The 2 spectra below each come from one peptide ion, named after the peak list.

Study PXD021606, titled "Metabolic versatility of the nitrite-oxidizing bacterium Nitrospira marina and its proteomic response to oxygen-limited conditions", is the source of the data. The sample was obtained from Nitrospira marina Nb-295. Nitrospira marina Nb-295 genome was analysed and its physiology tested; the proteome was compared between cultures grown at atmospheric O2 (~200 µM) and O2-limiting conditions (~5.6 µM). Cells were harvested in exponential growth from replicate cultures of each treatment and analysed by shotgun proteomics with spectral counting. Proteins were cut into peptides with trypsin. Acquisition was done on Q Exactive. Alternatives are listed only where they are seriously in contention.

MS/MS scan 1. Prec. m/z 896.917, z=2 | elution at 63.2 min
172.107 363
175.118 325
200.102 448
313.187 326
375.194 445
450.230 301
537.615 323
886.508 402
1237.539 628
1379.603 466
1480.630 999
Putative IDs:
  QAITAAGSGC[Carbamidomethyl]MAAIDAER, probable, 90%
Protein match: Thioredoxin reductase (trxB, A0ABN7KF75); Precursor neutral mass: 1791.819 Da
Annotated peaks: a2 at 172.107 | y1 at 175.118 | b2 at 200.102 | b3 at 313.187 | y3 at 375.194 | y12 at 1237.539 | y14 at 1379.603 | y15 at 1480.630

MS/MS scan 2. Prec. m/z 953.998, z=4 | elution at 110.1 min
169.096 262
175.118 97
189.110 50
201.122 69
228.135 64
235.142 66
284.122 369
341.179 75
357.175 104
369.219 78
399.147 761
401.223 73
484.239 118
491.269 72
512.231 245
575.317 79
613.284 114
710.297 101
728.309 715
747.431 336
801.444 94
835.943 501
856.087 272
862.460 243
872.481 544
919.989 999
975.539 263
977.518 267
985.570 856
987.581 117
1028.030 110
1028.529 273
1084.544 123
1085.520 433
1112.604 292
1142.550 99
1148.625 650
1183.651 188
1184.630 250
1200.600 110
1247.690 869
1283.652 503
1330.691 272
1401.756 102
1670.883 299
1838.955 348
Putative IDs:
  KGSITSVQAIYVPADDLTDPAPATAFAHLDATTVLSR, confident, 99%
Protein match: ATP synthase subunit beta (atpD, A0ABN7KQ02); Precursor neutral mass: 3811.963 Da
Annotated peaks: b2-NH3 at 169.096 | y1 at 175.118 | int. SI at 201.122 | int. VQ at 228.135 | b5-H2O++ at 235.142 | int. PAD at 284.122 | int. APAT at 341.179 | b4-NH3 at 369.219 | int. PADD at 399.147 | b8++ at 401.223 | int. PADDL at 512.231 | int. PADDLT at 613.284 | y7 at 747.431 | b8 at 801.444 | y16++ at 835.943 | y25+++ at 856.087 | y8 at 862.460 | b9 at 872.481 | y18++ at 919.989 | y9 at 975.539 | y19++ at 977.518 | b10 at 985.570 | y20++ at 1028.030 | y10 at 1112.604 | b11 at 1148.625 | y11 at 1183.651 | b35+++ at 1184.630 | b12 at 1247.690 | y25++ at 1283.652 | y12 at 1330.691 | y13 at 1401.756 | y16 at 1670.883 | y18 at 1838.955